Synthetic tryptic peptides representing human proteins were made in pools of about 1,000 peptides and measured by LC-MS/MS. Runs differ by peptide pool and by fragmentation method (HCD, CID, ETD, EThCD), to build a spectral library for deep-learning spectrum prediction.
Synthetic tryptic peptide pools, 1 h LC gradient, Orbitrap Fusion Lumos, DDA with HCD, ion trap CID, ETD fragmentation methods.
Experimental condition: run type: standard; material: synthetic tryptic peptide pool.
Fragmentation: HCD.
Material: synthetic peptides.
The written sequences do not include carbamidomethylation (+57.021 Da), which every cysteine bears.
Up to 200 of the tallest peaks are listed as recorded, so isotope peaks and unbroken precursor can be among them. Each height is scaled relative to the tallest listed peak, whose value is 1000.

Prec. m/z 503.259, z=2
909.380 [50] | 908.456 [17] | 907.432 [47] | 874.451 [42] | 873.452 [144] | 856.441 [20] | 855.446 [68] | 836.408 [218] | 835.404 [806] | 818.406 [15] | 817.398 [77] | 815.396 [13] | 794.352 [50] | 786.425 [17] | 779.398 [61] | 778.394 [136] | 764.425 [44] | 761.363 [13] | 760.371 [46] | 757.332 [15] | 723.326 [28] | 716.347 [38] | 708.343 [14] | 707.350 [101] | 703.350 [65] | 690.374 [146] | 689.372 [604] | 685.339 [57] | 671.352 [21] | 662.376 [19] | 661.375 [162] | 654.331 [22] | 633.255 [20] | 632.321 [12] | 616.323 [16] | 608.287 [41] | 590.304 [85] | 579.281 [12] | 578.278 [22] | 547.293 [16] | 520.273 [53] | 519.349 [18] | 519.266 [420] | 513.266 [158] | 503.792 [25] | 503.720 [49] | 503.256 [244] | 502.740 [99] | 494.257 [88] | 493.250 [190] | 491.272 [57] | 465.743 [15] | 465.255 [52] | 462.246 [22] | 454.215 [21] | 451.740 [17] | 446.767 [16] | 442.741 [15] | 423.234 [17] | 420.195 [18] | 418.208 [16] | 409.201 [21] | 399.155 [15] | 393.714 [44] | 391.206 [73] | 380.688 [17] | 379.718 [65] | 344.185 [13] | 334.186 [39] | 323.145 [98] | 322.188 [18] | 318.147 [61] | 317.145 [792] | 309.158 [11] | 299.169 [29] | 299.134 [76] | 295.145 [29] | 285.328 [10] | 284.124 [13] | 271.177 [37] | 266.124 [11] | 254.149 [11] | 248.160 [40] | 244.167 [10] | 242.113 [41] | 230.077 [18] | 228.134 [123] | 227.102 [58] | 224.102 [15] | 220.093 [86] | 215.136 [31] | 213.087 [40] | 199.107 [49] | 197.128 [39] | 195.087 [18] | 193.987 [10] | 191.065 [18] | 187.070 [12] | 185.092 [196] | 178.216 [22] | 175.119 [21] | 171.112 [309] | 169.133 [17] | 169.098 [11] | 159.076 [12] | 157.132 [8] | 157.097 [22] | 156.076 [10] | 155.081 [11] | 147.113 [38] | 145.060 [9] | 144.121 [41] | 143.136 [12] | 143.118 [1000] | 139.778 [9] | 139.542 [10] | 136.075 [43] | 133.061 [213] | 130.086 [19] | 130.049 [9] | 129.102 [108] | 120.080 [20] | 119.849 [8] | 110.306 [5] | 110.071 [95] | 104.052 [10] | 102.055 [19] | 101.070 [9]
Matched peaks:
  133.06 y2
  220.09 y3
  317.15 y4
  513.27 y6
  707.35 y8
  835.40 y10
  418.21 y10^2
  171.11 b2
  228.13 b3
  299.17 b4
  493.25 b6
  590.30 b7
  689.37 b8
  786.43 b9
  393.71 b9^2
  873.45 b10
  465.74 b11^2
  299.13 y4-H2O
  760.37 y9-H2O
  380.69 y9-H2O^2
  817.40 y10-H2O
  409.20 y10-H2O^2
  855.45 b10-H2O
  143.12 a2
  271.18 a4
  465.26 a6
  661.38 a8
  503.26 precursor^2
  145.06 internal SG
  157.10 internal PS-CO
  169.13 internal PV-CO
  185.09 internal PS
  195.09 internal GH
  197.13 internal PV
  224.10 internal PSG-H2O
  242.11 internal PSG
  266.12 internal AGH
  323.15 internal GAGH
  334.19 internal HPV
  391.21 internal GHPV
  110.07 immonium H
  144.12 a2 13C
  318.15 y4 13C
  494.26 b6 13C
  662.38 a8 13C
  690.37 b8 13C
  708.34 y8 13C
  761.36 y9-H2O 13C
  818.41 y10-H2O 13C
  836.41 y10 13C
  856.44 b10-H2O 13C
  874.45 b10 13C
Plausible peptides:
1. GLGAGHPVPSGG: 99%
Chemical formula: C43H68N14O14; Theoretical neutral mass: 1004.5039 Da; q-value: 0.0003; Neutral mass: 1004.503 Da; Residues the ladder does not order: G1-L2, G5-H6